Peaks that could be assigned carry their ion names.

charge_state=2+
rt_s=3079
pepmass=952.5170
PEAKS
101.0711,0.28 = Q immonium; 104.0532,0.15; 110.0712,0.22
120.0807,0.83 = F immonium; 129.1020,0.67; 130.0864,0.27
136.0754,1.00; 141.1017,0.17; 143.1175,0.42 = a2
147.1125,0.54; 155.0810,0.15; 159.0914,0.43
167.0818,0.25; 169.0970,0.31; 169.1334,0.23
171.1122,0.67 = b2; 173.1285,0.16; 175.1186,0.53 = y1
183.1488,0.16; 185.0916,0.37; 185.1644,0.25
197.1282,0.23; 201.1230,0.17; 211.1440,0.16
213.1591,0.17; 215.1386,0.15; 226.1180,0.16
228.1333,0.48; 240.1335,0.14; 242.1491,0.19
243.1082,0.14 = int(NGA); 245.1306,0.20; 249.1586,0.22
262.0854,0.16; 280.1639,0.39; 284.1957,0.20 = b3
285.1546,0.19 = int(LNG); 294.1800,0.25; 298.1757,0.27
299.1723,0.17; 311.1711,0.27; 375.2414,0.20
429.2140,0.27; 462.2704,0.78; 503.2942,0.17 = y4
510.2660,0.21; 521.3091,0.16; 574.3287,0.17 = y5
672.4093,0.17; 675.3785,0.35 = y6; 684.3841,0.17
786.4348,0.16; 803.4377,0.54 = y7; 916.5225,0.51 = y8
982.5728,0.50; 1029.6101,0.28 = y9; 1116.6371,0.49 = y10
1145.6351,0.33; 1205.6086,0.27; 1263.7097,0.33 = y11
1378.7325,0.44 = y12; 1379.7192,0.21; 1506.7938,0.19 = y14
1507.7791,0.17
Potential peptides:
#1 AVLNGADFSLLQTAQSLR, very high, 99%
Calculated mass: 1903.0163 Da; Explained intensity: 35%; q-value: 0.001

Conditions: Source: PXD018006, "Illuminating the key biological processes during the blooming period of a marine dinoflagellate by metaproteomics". Taxon: Prorocentrum donghaiense. Recorded for this sample: material: cells (field phytoplankton); setting: coastal sea, dinoflagellate bloom area; extract: tryptic peptides, high-pH reversed-phase fraction. Digestion enzyme: trypsin. Spectra were acquired by HCD fragmentation; the instrument was Q Exactive HF.